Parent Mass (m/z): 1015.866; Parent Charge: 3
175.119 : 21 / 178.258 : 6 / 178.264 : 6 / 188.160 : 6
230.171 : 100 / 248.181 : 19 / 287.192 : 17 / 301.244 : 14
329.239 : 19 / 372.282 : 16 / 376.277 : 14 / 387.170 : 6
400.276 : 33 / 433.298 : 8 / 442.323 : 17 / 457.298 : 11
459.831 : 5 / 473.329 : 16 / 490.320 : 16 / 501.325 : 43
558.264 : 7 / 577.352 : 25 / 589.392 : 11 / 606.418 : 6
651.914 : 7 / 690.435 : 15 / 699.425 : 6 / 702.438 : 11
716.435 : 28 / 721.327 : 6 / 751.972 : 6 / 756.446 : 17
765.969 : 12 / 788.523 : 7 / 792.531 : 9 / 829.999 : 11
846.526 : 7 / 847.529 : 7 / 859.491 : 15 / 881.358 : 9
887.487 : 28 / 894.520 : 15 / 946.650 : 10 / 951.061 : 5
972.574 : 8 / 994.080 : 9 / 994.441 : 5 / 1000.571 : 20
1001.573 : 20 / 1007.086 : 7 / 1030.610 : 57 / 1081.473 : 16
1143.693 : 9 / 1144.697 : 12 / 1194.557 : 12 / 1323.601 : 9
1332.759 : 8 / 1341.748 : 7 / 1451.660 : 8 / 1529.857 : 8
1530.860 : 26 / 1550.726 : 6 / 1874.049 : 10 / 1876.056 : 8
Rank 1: (tmt)-VLFK(tmt)PGTTEVQELSLC(cam)YGGM(ox)ADR
P(correct): 0.99
Next best: none
Modified residues: a TMT 6/10/11-plex tag on the N-terminus, a TMT 6/10/11-plex tag on K4, carbamidomethylation on C16 and oxidation on M20 | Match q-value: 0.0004 | Neutral mass: 3044.576 Da | Order not shown by the fragments: P5-T8, S14-D22
Matched peaks: whole tag (230.171) | b(9)++ (716.435) | y(1) (175.119) | b(1) (329.239) | b(2) (442.323) | y(10)-CH4SO (1081.473) | b(12)++ (894.520) | a(1) (301.244) | y(11)-CH4SO (1194.557) | b(10)++ (765.969) | b(11)++ (829.999) | b(3) (589.392) | b(4) (946.650) | y(12)-CH4SO (1323.601) | y(8)-CH4SO (881.358) | y(13)-CH4SO (1451.660) | y(6)-CH4SO (558.264) | b(8)++ (651.914) | y(7)-CH4SO (721.327) | y(14)-CH4SO (1550.726) | y(9)-CH4SO (994.441) | b(13)++ (951.061)
Another precursor seems to contribute: (tmt)-GLTPTGMLPSGVLSGGK(tmt) [z=2] - y(1) (376.277) | b(2) (400.276) | y(2) (433.298) | y(3) (490.320) | b(3) (501.325) | y(4) (577.352) | y(5) (690.435) | b(5) (699.425) | b(6) (756.446) | y(7) (846.526) | b(7) (887.487) | b(8) (1000.571) | y(9) (1030.610) | y(10) (1143.693) | y(14) (1529.857)

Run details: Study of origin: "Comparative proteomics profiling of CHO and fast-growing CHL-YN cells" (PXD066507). Taxonomy: Cricetulus griseus. Conditions of this sample: tmt channels: CHO-K1-IgG cells, CHL-YN-IgG cells, lung tissue (triplicates); fraction: 24. Protease: trypsin. Instrument = Orbitrap Fusion Lumos; fragmentation = HCD.